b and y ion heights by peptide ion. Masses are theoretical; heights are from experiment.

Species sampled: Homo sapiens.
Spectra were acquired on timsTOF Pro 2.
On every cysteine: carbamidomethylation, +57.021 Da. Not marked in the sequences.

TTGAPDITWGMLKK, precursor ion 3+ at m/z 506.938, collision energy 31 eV
388.29 45 y3
519.33 46 y4
543.24 49 b6
576.35 38 y5
594.83 83 y10 2+
630.34 53 y11 2+
658.86 36 y12 2+
762.43 56 y6
863.48 100 y7
976.56 37 y8
1091.59 26 y9
1188.64 21 y10
1316.70 30 y12

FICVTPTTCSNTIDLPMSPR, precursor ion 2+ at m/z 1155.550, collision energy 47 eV
421.19 50 b3
587.30 61 y5
621.31 58 b5
700.38 39 y6
819.41 44 b7
928.49 66 y8
1167.52 32 b10
1230.61 100 y11

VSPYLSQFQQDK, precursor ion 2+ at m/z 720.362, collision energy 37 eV
447.22 51 b4
518.26 72 y4
560.31 37 b5
665.33 100 y5
880.42 49 y7
993.50 57 y8
1156.56 51 y9

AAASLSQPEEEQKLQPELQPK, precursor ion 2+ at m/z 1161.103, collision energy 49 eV
244.17 64 y2
372.22 100 y3
501.27 61 b6
629.33 53 b7
711.40 39 y6
839.46 72 y7

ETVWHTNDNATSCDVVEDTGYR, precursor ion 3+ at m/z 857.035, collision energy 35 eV
395.20 32 y3
420.20 11 y7 2+
434.70 39 b7 2+
469.73 33 y8 2+
496.25 45 y4
527.25 16 y9 2+
549.24 45 b9 2+
584.75 47 b10 2+
607.26 40 y10 2+
611.28 57 y5
635.28 37 b11 2+
650.78 39 y11 2+
653.30 35 b5
678.79 24 b12 2+
701.30 49 y12 2+
736.82 6 y13 2+
740.32 100 y6
758.81 36 b13 2+
816.32 34 b14 2+
839.39 76 y7
851.35 39 y15 2+
865.86 39 b15 2+
868.39 24 b7
915.39 44 b16 2+
938.46 22 y8
979.91 33 b17 2+
1053.48 51 y9
1087.95 34 b19 2+
1097.46 37 b9
1120.47 25 y19 2+
1168.50 12 b10
1170.00 18 y20 2+
1213.52 37 y10
1269.55 15 b11
1300.55 34 y11
1356.58 32 b12
1401.60 23 y12

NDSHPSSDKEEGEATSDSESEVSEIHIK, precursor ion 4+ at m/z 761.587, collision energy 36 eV
260.20 57 y2
363.71 58 y6 2+
397.26 43 y3
413.25 44 y7 2+
454.17 30 b4
484.71 62 b9 2+
510.34 43 y4
613.75 42 b11 2+
639.38 19 y5
642.26 96 b12 2+
706.78 37 b13 2+
726.41 100 y6
742.30 28 b14 2+
792.82 40 b15 2+
825.48 41 y7
836.34 62 b16 2+
840.31 34 b8
893.85 35 b17 2+
937.37 47 b18 2+
954.53 28 y8
1001.89 46 b19 2+
1041.56 43 y9
1045.41 63 b20 2+
1097.45 23 b10
1109.93 50 b21 2+
1159.46 56 b22 2+
1267.50 46 b24 2+